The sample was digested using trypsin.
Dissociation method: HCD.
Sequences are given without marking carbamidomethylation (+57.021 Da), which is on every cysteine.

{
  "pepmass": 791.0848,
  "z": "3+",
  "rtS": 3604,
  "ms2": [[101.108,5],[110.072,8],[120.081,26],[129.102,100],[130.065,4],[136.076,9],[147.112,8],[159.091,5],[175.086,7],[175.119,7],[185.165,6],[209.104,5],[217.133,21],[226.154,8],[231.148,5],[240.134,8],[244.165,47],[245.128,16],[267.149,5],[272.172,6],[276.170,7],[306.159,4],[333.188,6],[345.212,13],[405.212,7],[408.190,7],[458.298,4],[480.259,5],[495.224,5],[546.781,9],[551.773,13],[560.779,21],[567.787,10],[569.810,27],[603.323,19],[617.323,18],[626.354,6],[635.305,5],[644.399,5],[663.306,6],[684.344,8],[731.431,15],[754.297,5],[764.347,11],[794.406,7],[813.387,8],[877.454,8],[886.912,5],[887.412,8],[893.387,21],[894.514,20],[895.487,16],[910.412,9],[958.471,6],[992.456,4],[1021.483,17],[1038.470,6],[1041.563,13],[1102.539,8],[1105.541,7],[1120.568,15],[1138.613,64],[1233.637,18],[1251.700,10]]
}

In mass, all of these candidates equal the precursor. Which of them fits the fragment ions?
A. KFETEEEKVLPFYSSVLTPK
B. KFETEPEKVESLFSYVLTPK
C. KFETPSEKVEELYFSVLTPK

Result: A, KFETEEEKVLPFYSSVLTPK.

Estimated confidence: confident, 99%
Fragment assignments: 147.112 is y1, 244.165 is y2, 345.212 is y3, 458.298 is y4, 644.399 is y6, 731.431 is y7, 1041.563 is y9, 1138.613 is y10, 569.810 is y10(2+), 1251.700 is y11, 626.354 is y11(2+), 276.170 is b2, 405.212 is b3, 635.305 is b5, 764.347 is b6, 893.387 is b7, 1021.483 is b8, 560.779 is b9(2+), 1233.637 is b10, 617.323 is b10(2+), 129.102 is y1-H2O, 226.154 is y2-H2O, 1102.539 is b9-H2O, 551.773 is b9-H2O(2+), 101.108 is a1, 217.133 is int PF-CO, 245.128 is int PF, 408.190 is int PFY, 495.224 is int PFYS, 120.081 is imm F, 136.076 is imm Y